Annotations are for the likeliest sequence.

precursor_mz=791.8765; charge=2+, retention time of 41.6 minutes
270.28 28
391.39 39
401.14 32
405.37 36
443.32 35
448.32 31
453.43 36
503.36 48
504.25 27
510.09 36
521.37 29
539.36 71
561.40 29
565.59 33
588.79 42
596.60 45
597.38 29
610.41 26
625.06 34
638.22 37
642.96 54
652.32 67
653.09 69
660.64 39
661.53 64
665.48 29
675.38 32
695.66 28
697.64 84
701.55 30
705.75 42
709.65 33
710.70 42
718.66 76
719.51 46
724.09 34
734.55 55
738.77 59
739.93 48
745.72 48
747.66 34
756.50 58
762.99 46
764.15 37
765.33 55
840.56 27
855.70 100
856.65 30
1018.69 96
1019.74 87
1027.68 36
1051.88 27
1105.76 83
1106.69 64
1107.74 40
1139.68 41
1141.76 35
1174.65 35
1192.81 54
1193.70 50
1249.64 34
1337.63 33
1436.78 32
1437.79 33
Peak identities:
y5 503.36
y6 697.64
y8 855.70
y9 1018.69
y9++ 510.09
y10 1105.76
y11 1192.81
y12++ 661.53
y13++ 718.66
b3 391.39
b13 1436.78
y8 isotope 856.65
y10 isotope 1106.69
y11 isotope 1193.70
b13 isotope 1437.79
Putative peptide: FNESSYASH[Carbamidomethyl]VSAVK
Chance of being right: 70%
Observed mass: 1581.738 Da

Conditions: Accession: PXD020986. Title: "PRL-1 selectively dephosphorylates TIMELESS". The biological material was derived from Drosophila melanogaster. S2 cells transfected with kinases, tagged TIM/PER and PRL-1 or PRL-1 dsRNA; copper induction, MG132 and cycloheximide; immunoprecipitation, SDS-PAGE band excision, in-gel digestion; LTQ Orbitrap Elite phosphosite identification (Proteome Discoverer msf results). Experimental condition: strain: S2; material: cells, immunoprecipitated gel band. Proteins were cut into peptides with trypsin. Note that the data were acquired on LTQ Orbitrap Elite with CID fragmentation. MS2 resolution: low (0.5 m/z tolerance).